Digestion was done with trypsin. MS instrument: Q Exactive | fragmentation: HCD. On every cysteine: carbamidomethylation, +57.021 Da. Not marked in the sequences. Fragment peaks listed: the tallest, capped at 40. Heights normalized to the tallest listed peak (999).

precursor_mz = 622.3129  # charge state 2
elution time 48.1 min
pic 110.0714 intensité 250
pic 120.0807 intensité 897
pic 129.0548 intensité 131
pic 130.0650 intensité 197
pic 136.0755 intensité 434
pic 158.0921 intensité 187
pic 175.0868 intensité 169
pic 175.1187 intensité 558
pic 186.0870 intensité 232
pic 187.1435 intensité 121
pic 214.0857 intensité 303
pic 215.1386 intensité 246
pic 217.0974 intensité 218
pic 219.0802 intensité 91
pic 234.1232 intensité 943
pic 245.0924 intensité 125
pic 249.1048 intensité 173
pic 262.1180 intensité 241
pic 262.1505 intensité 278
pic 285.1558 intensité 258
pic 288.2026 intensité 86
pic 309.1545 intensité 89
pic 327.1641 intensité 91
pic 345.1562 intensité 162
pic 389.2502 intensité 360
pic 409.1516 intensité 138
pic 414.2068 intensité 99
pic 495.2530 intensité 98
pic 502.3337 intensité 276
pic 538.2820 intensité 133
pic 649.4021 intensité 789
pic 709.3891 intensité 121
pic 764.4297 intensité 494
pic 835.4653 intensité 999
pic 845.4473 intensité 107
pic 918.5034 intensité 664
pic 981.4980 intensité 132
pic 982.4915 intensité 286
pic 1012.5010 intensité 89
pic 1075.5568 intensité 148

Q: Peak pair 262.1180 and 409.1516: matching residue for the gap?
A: Measured gap 147.0336 versus residue mass 147.0354: a match to methionine (M) with oxidation.

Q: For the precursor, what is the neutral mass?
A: The m/z less the proton mass (1.00728), all multiplied by 2, is 1242.611 Da.

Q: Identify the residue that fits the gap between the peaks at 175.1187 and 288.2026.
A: Between the peaks lies a gap of 113.0839, matching leucine or isoleucine (L/I), for which the residue mass is 113.0841.

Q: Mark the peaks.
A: 175.1187 [y1], 288.2026 [y2], 389.2502 [y3], 502.3337 [y4], 649.4021 [y5], 764.4297 [y6], 835.4653 [y7], 262.1180 [b2], 409.1516 [b3], 158.0921 [y1-NH3], 918.5034 [y8-CH4SO], 245.0924 [b2-NH3], 345.1562 [b3-CH4SO], 234.1232 [a2], 187.1435 [int IT-CO], 215.1386 [int IT], 219.0802 [int M[Oxidation]A], 120.0807 [imm F]

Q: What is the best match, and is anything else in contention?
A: NFM[Oxidation]ADFITIR, 0.99

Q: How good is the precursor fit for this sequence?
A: The calculated m/z comes out at 622.3106, for an error of +3.7 ppm.

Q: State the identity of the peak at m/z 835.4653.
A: The signal at m/z 835.4653 corresponds to y7, namely the last 7 residues (ADFITIR), charge 1+.

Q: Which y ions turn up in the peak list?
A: y1, y2, y3, y4, y5, y6 and y7.